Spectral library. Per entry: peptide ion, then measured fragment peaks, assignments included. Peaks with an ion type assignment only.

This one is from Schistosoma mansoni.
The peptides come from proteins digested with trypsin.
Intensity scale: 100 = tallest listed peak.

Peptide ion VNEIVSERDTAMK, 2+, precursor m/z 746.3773
104.053,5 "Imm-M"
129.102,25 "y1-H2O+"
130.086,14 "y1-NH3+"
147.113,22 "y1+"
197.093,6 "b2-NH3+"
214.119,34 "b2+"
216.098,4 "int NE-CO"
226.082,4 "int NE-H2O"
244.093,18 "int NE"
278.153,9 "y2+"
326.135,14 "b3-NH3+"
343.161,44 "b3+"
357.176,5 "int NEI"
456.246,6 "b4+"
688.330,8 "y12-NH3++"
850.408,9 "y7+"
937.442,46 "y8+"
1036.508,100 "y9+"
1149.596,13 "y10+"
1214.600,9 "b11+"
1278.634,13 "y11+"
1345.645,8 "b12+"
Confidence: 0.99

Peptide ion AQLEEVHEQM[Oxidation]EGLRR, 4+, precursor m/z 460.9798
172.108,7 "a2+"
175.119,61 "y1+"
183.077,92 "b2-NH3+"
200.103,100 "b2+"
251.167,11 "y4++"
354.166,16 "int LEE-H2O"
366.178,7 "int EVH"
372.178,21 "int LEE"
391.192,13 "y9+++"
467.228,6 "y11+++"
484.299,13 "y4-NH3+"
495.218,6 "int EEVH"
501.326,13 "y4+"
586.290,7 "y9++"
613.340,6 "y5-NH3+"
691.340,8 "y11-H2O++"
700.339,7 "y11++"
970.505,26 "y8-CH4SO+"
1034.500,22 "y8+"
1107.564,98 "y9-CH4SO+"
1206.634,51 "y10-CH4SO+"
1270.625,23 "y10+"
1335.679,71 "y11-CH4SO+"
1464.716,59 "y12-CH4SO+"
Confidence: 0.99

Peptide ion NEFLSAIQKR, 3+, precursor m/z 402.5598
84.044,19 "Imm-E-H2O"
84.081,22 "Imm-K-NH3"
86.097,100 "Imm-L/I"
87.056,12 "a1+"
101.071,5 "Imm-Q"
102.055,13 "Imm-E"
120.081,47 "Imm-F"
131.081,5 "int SA-CO"
157.134,19 "int AI-CO"
158.092,4 "y1-NH3+"
159.076,4 "int SA"
173.129,8 "int LS-CO"
175.119,30 "y1+"
183.113,4 "int LS-H2O"
185.128,4 "int AI"
201.123,7 "int LS"
216.098,10 "a2+"
226.082,6 "b2-H2O+"
233.165,17 "int FL-CO"
244.093,5 "b2+"
261.160,3 "int FL"
303.214,6 "y2+"
408.260,3 "y7++"
414.246,2 "y3-NH3+"
431.273,25 "y3+"
544.357,20 "y4+"
615.394,19 "y5+"
684.415,2 "y6-H2O+"
685.405,2 "y6-NH3+"
702.426,77 "y6+"
815.505,4 "y7+"
Confidence: 0.99

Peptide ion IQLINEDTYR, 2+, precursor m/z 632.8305
101.071,2 "Imm-Q"
102.055,1 "Imm-E"
136.076,8 "Imm-Y"
158.092,1 "y1-NH3+"
175.119,8 "y1+"
214.155,4 "a2+"
217.082,1 "int DT"
224.139,1 "b2-H2O+"
225.123,13 "b2-NH3+"
242.150,50 "b2+"
244.093,2 "int NE"
337.224,1 "b3-H2O+"
338.183,3 "y2+"
338.205,1 "b3-NH3+"
355.234,17 "b3+"
422.203,1 "y3-NH3+"
439.230,21 "y3+"
554.257,12 "y4+"
665.288,1 "y5-H2O+"
683.299,5 "y5+"
780.313,7 "y6-NH3+"
797.342,53 "y6+"
892.420,1 "y7-H2O+"
910.426,52 "y7+"
1006.486,2 "y8-NH3+"
1023.510,100 "y8+"
1134.543,11 "y9-NH3+"
1151.565,4 "y9+"
Confidence: 0.99